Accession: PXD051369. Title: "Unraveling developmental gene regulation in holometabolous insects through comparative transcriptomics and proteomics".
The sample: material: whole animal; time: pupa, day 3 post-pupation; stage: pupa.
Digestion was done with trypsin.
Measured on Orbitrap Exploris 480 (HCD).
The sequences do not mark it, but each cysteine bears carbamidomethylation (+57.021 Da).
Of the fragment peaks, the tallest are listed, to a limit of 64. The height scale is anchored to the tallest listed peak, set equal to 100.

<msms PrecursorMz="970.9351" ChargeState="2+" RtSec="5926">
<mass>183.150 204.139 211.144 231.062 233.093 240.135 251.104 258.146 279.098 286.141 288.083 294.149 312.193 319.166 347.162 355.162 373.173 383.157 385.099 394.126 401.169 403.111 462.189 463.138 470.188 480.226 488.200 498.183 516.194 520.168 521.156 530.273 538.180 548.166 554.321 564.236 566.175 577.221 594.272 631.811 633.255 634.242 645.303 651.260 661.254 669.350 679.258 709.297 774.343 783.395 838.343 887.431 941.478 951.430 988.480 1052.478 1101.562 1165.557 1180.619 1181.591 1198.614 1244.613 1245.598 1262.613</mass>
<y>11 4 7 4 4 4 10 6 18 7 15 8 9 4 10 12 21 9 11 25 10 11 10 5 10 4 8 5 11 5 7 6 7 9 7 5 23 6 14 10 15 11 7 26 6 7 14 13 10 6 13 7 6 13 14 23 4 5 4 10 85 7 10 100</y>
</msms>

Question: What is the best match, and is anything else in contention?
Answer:
* YDDN[Deamidated]GIPLTLEDNWM[Oxidation]K 95%

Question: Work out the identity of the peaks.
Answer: {"183.15": "int. IP-CO", "211.14": "int. IP", "231.06": "int. DD", "251.10": "a2", "279.10": "b2", "286.14": "int. N[Deamidated]GI", "288.08": "int. DN[Deamidated]G", "294.15": "y2", "312.19": "int. PLT", "394.13": "b3", "401.17": "int. DN[Deamidated]GI", "403.11": "int. DDN[Deamidated]G", "480.23": "y3", "530.27": "y4-CH4SO", "538.18": "a5", "548.17": "b5-H2O", "554.32": "int. PLTLE", "566.18": "b5", "594.27": "y4", "631.81": "y10++", "645.30": "y5-CH4SO", "651.26": "a6", "661.25": "b6-H2O", "669.35": "int. PLTLED", "679.26": "b6", "709.30": "y5", "774.34": "y6-CH4SO", "838.34": "y6", "887.43": "y7-CH4SO", "951.43": "y7", "988.48": "y8-CH4SO", "1052.48": "y8", "1101.56": "y9-CH4SO", "1165.56": "y9", "1198.61": "y10-CH4SO", "1244.61": "y10-H2O", "1262.61": "y10"}

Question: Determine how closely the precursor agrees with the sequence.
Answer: Calculated m/z: 970.9328; error: +2.4 ppm.

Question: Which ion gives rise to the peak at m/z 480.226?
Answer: You are looking at y3 at m/z 480.226, which corresponds to the last 3 residues (WMK), charge 1+.

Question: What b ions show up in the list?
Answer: b2, b3, b5 and b6.